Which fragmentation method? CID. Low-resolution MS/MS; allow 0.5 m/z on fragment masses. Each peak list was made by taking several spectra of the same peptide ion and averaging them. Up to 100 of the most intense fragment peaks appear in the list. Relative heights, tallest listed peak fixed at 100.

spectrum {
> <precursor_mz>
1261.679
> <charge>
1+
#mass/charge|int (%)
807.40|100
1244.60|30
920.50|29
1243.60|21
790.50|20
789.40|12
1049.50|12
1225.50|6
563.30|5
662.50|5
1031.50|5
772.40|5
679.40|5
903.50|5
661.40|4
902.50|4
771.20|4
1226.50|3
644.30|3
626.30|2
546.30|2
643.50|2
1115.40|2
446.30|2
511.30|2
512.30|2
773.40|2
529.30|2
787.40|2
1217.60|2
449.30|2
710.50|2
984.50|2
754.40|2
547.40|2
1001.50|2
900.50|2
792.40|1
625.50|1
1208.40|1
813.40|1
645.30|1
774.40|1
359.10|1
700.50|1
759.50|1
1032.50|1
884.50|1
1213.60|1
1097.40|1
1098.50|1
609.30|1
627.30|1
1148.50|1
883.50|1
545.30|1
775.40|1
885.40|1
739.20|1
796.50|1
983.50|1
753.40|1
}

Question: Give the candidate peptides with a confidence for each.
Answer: IVEIPFNSTNK [99%]

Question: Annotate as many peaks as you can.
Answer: 563.30 y5 | 789.40 y7-H2O | 807.40 y7 | 920.50 y8 | 1049.50 y9 | 1243.60 parent-H2O | 1244.60 parent-NH3